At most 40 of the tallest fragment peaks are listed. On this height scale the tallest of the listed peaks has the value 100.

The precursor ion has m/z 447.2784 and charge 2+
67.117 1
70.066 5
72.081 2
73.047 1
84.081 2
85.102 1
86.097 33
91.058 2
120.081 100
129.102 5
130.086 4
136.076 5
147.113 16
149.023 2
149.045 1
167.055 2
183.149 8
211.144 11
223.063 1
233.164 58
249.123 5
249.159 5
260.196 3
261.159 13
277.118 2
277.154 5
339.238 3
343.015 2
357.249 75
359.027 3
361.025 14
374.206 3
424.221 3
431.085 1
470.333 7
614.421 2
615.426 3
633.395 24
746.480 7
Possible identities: {"FLYIPIK": "secure, 99%"}
Modified residues: none; Elemental formula: C47H72N8O9; Calculated monoisotopic mass: 892.5422 Da; Precursor error: +0.0 ppm; Intensity explained: 89%; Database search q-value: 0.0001; From protein: Coatomer subunit beta' (NEZAVI_LOCUS5957, A0A9P0ML86); Organism: Nezara viridula; Observed mass: 892.542 Da; Order not fixed by the main ion series: none
Annotation:
147.113,y1 +K
260.196,y2 +I
357.249,y3 +P
470.333,y4 +I
633.395,y5 +Y
746.480,y6 +L
261.159,b2 +FL
424.221,b3 +Y
129.102,y1-H2O
130.086,y1-NH3
339.238,y3-H2O
233.164,a2
183.149,internal IP-CO
211.144,internal IP
249.159,internal LY-CO
277.154,internal LY
374.206,internal YIP
70.066,immonium P
84.081,immonium K-NH3
86.097,immonium L/I
120.081,immonium F
136.076,immonium Y

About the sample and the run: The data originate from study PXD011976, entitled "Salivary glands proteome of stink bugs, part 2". Biological source: Nezara viridula. Recorded for this sample: material: salivary glands; sex and stage: mature female; extract: soluble protein extract, trypsin digest. Digestion: trypsin. Instrument used: Q Exactive Plus.